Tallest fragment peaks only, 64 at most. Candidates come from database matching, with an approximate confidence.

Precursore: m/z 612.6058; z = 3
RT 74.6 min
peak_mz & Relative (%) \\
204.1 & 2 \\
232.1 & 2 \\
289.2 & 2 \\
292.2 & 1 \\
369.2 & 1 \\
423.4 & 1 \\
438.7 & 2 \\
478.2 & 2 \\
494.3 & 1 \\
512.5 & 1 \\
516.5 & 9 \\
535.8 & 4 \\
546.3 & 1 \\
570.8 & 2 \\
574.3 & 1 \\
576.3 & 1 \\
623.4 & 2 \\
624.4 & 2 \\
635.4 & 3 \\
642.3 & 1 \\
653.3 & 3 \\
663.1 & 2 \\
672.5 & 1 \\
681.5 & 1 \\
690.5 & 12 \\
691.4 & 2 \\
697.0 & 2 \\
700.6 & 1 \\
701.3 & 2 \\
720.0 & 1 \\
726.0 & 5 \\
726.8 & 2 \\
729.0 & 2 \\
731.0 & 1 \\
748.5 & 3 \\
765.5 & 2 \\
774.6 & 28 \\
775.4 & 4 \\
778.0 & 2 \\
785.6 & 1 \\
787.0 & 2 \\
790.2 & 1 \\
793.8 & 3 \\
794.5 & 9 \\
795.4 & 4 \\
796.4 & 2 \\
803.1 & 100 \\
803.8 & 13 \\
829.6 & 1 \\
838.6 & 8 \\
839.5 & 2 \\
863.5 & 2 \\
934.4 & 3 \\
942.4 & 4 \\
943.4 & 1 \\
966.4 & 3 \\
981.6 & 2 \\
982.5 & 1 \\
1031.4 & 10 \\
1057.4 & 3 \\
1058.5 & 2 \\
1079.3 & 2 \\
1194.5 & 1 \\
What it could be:
  C[Carbamidomethyl]AGPAGQHDFGDEFTVK | 0.99
Modified residues: carbamidomethylation on C1; Calculated monoisotopic mass: 1834.7944 Da; Matched intensity: 62%; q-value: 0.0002; Measured neutral mass: 1834.796 Da; Residues whose order the peaks leave open: G6-H8, F10-K17
Peak assignments: 942.4 is y8, 1057.4 is y9, 690.5 is y12++, 726.0 is y13++, 774.6 is y14++, 516.5 is y14+++, 803.1 is y15++, 535.8 is y15+++, 838.6 is y16++, 232.1 is b2, 289.2 is b3, 765.5 is y14-H2O++, 204.1 is a2, 943.4 is y8 isotope, 1058.5 is y9 isotope

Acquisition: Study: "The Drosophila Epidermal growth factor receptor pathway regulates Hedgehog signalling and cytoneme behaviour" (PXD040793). The material is from Drosophila melanogaster. Recorded for this sample: material: whole larvae; genotype: act-Gal4, Gal80ts > UAS-Ihog-RFP; treatment: RFP-Trap pull-down of Ihog-RFP; time: 18 h transgene expression; extract: RFP-Trap immunoprecipitate. Proteins were proteolysed with trypsin. The instrument in this experiment was LTQ Orbitrap Velos; ions were fragmented by CID. MS2 resolution: low (0.5 m/z tolerance).